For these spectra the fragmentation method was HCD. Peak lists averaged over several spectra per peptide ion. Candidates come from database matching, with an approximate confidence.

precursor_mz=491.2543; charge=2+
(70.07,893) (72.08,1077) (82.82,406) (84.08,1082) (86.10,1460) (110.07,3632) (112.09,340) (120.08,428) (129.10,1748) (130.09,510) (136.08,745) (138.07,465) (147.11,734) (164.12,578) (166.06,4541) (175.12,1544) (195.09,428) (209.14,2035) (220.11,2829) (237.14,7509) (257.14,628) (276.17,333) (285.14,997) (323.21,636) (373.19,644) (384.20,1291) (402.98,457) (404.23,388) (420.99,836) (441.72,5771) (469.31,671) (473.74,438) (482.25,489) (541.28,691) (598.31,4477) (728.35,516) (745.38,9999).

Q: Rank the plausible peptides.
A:
#1 VHFGHQTR, firm, 99%

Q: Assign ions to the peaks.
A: 72.08 -> V immonium; 110.07 -> H immonium; 112.09 -> R-NH3 immonium; 120.08 -> F immonium; 175.12 -> y1; 195.09 -> internal GH; 209.14 -> a2; 237.14 -> b2; 257.14 -> internal HF-CO; 276.17 -> y2; 285.14 -> internal HF; 373.19 -> y6^2; 384.20 -> b3; 404.23 -> y3; 441.72 -> y7^2; 482.25 -> precursor-H2O^2; 541.28 -> y4; 598.31 -> y5; 728.35 -> y6-NH3; 745.38 -> y6

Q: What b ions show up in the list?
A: b2 and b3.

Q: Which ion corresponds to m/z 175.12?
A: Ion y1 is the peak at m/z 175.12: the last residue (R), charge 1+.

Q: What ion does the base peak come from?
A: The peak at m/z 745.38 is y6: the last 6 residues (FGHQTR), charge 1+.